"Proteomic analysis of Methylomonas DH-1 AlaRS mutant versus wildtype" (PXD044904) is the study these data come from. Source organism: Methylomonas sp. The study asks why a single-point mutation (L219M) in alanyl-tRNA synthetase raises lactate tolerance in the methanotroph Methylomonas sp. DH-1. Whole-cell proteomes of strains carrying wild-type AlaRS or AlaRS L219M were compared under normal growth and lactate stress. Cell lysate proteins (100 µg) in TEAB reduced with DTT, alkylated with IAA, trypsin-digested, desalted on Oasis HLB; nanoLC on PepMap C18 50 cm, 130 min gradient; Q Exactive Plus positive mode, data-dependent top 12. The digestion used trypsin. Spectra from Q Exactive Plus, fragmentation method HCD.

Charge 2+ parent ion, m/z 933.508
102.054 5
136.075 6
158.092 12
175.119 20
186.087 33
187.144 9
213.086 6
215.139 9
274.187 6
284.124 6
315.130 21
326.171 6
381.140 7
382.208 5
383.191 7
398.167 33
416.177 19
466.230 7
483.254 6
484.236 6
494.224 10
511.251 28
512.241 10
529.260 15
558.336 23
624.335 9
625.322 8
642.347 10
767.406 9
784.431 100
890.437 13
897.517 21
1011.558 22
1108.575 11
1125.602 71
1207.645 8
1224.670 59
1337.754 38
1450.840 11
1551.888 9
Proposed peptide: NAETLLVNNLPEGNIVR
Est. probability: 99%
PTMs: none
Chemical formula: C80H136N24O27
Matched intensity: 88%
Cleavages seen: 12 of 16
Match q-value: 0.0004
Source protein: Probable cytosol aminopeptidase (pepA, A0A177N2R3)
Residues the ladder does not order: N1-A2, P11-E12, G13-I15
Assignments:
* 175.12 = y1
* 274.19 = y2
* 558.34 = y5
* 784.43 = y7
* 897.52 = y8
* 1011.56 = y9
* 1125.60 = y10
* 1224.67 = y11
* 1337.75 = y12
* 1450.84 = y13
* 1551.89 = y14
* 186.09 = b2
* 315.13 = b3
* 416.18 = b4
* 529.26 = b5
* 642.35 = b6
* 767.41 = y7-NH3
* 1108.58 = y10-NH3
* 1207.65 = y11-NH3
* 398.17 = b4-H2O
* 511.25 = b5-H2O
* 624.34 = b6-H2O
* 625.32 = b6-NH3
* 158.09 = a2
* 187.14 = internal TL-CO
* 215.14 = internal TL
* 284.12 = internal PEG
* 102.05 = imm(E)